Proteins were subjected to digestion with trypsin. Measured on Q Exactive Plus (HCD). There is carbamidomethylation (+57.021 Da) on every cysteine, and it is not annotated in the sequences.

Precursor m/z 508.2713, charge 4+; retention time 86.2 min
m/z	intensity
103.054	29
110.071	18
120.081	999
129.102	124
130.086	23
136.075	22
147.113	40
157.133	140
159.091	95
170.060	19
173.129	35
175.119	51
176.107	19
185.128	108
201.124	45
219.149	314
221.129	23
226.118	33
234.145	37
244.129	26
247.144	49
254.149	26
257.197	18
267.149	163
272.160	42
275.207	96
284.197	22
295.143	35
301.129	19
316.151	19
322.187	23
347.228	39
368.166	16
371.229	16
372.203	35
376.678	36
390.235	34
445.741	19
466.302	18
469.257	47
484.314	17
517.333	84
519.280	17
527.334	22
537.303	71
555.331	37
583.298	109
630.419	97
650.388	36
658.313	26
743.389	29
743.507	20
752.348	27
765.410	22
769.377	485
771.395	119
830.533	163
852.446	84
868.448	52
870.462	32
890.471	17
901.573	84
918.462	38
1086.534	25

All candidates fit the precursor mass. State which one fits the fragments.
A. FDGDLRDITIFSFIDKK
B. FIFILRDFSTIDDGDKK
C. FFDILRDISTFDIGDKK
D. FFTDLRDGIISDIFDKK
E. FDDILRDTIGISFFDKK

Option D. The b and y ion matches total 4 for A, 3 for B, 5 for C, 8 for D and 5 for E.

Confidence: 0.99
Fragment assignments:
120.081: immonium F
129.102: y1-H2O
130.086: y1-NH3
147.113: y1
257.197: y2-H2O
267.149: a2
275.207: y2
284.197: internal GII
295.143: b2
316.151: internal ISD
371.229: internal GIIS
390.235: y3
537.303: y4
650.388: y5
765.410: y6
852.446: y7